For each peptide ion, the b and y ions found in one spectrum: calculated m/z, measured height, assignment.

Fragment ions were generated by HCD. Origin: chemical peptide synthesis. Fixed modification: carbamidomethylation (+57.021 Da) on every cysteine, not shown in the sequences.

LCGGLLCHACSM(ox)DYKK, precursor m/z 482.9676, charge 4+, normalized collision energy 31
147.113	35	y1
219.639	9	y3^2+
274.122	34	b2
275.208	20	y2
331.143	2	b3
350.670	2	y5^2+
385.836	2	y9^3+
388.165	18	b4
394.186	4	y6^2+
438.271	31	y3
439.179	5	y10^3+
456.215	3	b8^2+
474.202	5	y7^2+
476.874	9	y11^3+
501.249	13	b5
509.720	8	y8^2+
514.568	9	y12^3+
533.576	9	y13^3+
552.583	13	y14^3+
553.298	15	y4
578.250	42	y9^2+
605.926	22	y15^3+
614.333	3	b6
658.265	75	y10^2+
700.333	4	y5
714.807	100	y11^2+
771.349	17	y12^2+
787.365	13	y6
799.860	21	y13^2+
828.371	27	y14^2+
947.396	13	y7
1018.433	16	y8
1155.492	7	y9
1315.523	2	y10

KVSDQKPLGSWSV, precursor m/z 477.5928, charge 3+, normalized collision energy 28
118.086	100	y1
205.118	86	y2
228.171	12	b2
315.203	7	b3
430.230	24	b4
448.764	4	b8^2+
477.274	19	b9^2+
520.790	22	b10^2+
558.288	15	b5
613.830	44	b11^2+
648.335	65	y6
657.346	64	b12^2+
686.383	9	b6
745.388	3	y7
896.520	3	b8
1040.573	3	b10

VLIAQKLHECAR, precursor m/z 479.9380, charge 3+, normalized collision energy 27
175.119	2	y1
213.160	26	b2
326.244	2	b3
336.648	2	y5^2+
406.187	4	y3
457.237	6	y7^2+
521.267	8	y8^2+
535.229	5	y4
556.785	47	y9^2+
613.327	100	y10^2+
669.869	21	y11^2+
672.288	11	y5
785.372	9	y6
913.467	4	y7

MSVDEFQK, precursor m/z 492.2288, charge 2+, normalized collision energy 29
147.113	7	y1
219.080	25	b2
275.171	11	y2
383.193	2	y6^2+
422.240	14	y3
433.175	1	b4
551.282	18	y4
666.309	50	y5
765.378	55	y6
852.410	100	y7